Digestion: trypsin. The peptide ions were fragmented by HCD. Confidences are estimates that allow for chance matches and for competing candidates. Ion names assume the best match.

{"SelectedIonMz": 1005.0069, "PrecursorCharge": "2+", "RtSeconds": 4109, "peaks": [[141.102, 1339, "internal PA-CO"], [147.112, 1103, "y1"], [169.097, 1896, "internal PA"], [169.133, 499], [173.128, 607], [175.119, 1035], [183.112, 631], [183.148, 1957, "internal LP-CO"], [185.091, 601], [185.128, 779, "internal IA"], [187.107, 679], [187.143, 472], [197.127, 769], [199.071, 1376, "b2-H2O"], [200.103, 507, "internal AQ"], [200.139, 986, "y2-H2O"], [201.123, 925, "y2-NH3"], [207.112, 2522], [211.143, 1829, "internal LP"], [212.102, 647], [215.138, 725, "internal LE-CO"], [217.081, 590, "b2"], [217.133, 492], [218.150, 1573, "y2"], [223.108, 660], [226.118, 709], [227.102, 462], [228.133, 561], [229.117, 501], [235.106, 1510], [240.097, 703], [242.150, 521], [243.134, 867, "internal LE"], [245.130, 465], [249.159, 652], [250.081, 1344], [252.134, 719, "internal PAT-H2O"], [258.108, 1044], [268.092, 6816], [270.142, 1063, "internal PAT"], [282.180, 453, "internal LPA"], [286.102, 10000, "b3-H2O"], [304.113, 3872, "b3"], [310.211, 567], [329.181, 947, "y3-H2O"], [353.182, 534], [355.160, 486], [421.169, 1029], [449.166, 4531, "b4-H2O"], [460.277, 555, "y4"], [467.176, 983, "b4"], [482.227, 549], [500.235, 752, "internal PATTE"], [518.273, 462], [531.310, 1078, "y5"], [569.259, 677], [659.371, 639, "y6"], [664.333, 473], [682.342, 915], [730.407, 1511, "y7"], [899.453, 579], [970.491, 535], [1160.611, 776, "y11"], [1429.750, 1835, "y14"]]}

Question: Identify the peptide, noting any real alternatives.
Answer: (ac)-SSSYLPATTESIAQALEAK
ID confidence: 99%

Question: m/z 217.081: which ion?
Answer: Peak at m/z 217.081, assigned b2: the first 2 residues (SS), charge 1+.

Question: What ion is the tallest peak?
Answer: At m/z 286.102: b3-H2O, corresponding to the first 3 residues (SSS), charge 1+ after loss of water.

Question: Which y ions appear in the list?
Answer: y1, y2, y4, y5, y6, y7, y11 and y14.